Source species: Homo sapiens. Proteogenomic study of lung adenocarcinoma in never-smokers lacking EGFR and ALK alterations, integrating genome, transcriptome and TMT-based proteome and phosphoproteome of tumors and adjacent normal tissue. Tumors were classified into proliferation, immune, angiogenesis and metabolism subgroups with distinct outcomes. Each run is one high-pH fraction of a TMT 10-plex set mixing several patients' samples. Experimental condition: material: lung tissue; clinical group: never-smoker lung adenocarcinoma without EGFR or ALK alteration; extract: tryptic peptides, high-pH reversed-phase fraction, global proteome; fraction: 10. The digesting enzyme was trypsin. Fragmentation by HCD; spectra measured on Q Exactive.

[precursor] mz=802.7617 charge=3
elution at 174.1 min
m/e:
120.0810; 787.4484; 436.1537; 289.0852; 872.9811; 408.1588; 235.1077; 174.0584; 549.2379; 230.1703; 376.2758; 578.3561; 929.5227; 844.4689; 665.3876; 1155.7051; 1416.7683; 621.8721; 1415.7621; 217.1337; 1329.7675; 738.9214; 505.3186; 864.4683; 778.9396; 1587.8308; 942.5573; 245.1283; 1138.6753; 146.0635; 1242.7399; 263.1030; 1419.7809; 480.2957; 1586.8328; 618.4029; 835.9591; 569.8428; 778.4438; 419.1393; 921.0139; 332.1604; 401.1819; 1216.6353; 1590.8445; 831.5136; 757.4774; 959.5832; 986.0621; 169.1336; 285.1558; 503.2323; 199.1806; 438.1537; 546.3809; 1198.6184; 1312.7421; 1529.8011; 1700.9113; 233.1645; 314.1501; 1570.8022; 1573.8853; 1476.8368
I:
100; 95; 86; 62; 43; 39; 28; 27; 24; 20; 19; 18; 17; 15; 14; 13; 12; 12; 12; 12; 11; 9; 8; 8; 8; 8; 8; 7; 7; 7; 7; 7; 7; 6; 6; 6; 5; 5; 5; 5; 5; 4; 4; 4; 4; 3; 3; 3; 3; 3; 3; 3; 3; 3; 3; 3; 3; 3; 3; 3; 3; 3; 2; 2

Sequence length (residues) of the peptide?
Residue count: 19.

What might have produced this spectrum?
1. [Acetyl]-MDFLLGNPFSSPVGQRIEK[TMT6plex]	very strong

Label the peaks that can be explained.
120.0810 (immonium F) | 787.4484 (y12++) | 436.1537 (b3) | 289.0852 (b2) | 872.9811 (y14++) | 408.1588 (a3) | 235.1077 (internal FS) | 174.0584 (b1) | 549.2379 (b4) | 230.1703 (tag ion) | 376.2758 (y1) | 578.3561 (y8++) | 929.5227 (y15++) | 844.4689 (y13++) | 665.3876 (y10++) | 1155.7051 (y8) | 621.8721 (y9++) | 217.1337 (internal PF-CO) | 1329.7675 (y10) | 738.9214 (y11++) | 505.3186 (y2) | 864.4683 (y14-NH3++) | 778.9396 (y12-NH3++) | 942.5573 (y6-NH3) | 245.1283 (internal PF) | 1138.6753 (y8-NH3) | 146.0635 (a1) | 1242.7399 (y9) | 263.1030 (internal DF) | 480.2957 (y6++) | 618.4029 (y3) | 835.9591 (y13-NH3++) | 569.8428 (y8-NH3++) | 778.4438 (y12-H2O++) | 921.0139 (y15-NH3++) | 332.1604 (internal PFS) | 757.4774 (y4-NH3) | 959.5832 (y6) | 986.0621 (y16++) | 285.1558 (internal LGN) | 1312.7421 (y10-NH3) | 314.1501 (internal PFS-H2O) | 1573.8853 (y12) | 1476.8368 (y11)

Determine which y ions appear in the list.
y1, y2, y3, y6, y8, y9, y10, y11, y12, y13, y14, y15 and y16.